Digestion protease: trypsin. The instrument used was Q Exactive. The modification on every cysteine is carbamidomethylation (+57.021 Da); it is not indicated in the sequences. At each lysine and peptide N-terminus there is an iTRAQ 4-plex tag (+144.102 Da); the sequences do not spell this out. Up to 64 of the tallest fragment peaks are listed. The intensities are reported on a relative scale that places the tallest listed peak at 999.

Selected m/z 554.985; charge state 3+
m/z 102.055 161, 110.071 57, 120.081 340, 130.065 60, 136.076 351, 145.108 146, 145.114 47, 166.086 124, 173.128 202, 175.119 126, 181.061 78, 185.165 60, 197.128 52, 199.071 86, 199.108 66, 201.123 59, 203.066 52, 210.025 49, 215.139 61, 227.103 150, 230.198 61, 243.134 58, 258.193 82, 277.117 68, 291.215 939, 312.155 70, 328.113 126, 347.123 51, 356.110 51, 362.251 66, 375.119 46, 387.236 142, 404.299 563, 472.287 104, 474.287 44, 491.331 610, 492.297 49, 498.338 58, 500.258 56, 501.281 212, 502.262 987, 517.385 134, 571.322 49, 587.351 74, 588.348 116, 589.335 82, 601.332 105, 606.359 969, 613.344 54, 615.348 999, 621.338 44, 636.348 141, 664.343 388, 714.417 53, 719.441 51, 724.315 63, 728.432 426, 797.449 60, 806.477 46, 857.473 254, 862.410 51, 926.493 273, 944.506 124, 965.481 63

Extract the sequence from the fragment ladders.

Neutral mass 1661.933 Da (precursor m/z 554.985, 3+).

Reading the y ions from the C-terminus, with water plus a proton (19.018) as the start:
y1 291.215: +272.197 = K(+144.10)
y2 404.299: +113.084 = L/I
y3 491.331: +87.032 = S
y4 606.359: +115.028 = maybe D
y5 719.441: +113.082 = L/I
y6 806.477: +87.036 = S
Delta mass, final y ion to intact peptide (MH+): 856.46 = residues not identified by this step

b series from the N-terminal end, starting value H+ (1.007):
b1 258.193: +257.186 = L/I with the terminal +144.10
b2 387.236: +129.043 = E
b3 502.262: +115.026 = D
b4 615.348: +113.086 = L/I
b5 728.432: +113.084 = L/I
b6 857.473: +129.041 = E
b7 944.506: +87.033 = S

Result: LEDLLESL<gap 115.028>SLK, incomplete where a mass is shown. I and L are not distinguished.

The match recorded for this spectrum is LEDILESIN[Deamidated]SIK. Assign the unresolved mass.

115.028 = N[Deamidated] (calculated 115.027)
Calculated mass 1661.933 Da; observed 1661.933 Da.

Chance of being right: 99%
Annotated peaks:
615.348 b4
502.262 b3
606.359 y4
291.215 y1
491.331 y3
404.299 y2
728.432 b5
926.493 b7-H2O
857.473 b6
173.128 int. SI-CO
102.055 Imm-E
145.108 intact tag
387.236 b2
944.506 b7
588.348 y4-H2O
589.335 y4-NH3
258.193 b1
587.351 a4
215.139 int. LE-CO
230.198 a1
201.123 int. SI
243.134 int. LE
203.066 int. N[Deamidated]S
719.441 y5
806.477 y6